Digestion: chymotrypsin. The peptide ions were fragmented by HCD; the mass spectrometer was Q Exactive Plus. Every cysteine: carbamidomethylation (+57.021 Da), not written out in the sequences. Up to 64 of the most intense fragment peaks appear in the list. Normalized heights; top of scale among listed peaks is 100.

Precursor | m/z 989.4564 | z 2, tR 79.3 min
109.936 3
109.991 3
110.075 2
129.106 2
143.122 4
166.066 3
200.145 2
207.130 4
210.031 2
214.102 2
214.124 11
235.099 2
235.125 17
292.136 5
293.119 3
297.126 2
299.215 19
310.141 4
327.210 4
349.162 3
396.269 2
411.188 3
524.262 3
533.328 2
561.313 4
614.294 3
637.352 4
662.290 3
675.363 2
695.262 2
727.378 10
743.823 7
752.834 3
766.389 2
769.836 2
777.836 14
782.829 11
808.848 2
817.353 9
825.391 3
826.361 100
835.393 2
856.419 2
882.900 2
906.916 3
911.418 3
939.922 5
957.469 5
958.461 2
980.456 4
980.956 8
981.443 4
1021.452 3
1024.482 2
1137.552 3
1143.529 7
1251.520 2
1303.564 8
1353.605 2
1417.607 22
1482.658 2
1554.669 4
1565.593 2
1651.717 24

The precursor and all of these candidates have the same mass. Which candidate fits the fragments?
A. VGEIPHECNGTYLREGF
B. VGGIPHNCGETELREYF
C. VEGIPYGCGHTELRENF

Select B (VGGIPHNCGETELREYF).

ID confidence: 99%
What each peak is:
349.162,int. PHN
561.313,b6
614.294,y4
675.363,b7
727.378,y5
777.836,y12++
817.353,y13-H2O++
825.391,b15++
826.361,y13++
835.393,b8
856.419,y6
882.900,y14++
906.916,b16++
911.418,y15++
939.922,y16++
957.469,y7
980.456,precursor-H2O++
980.956,precursor-NH3++
1021.452,b10
1143.529,y9
1251.520,b12
1303.564,y10
1417.607,y11
1554.669,y12
1651.717,y13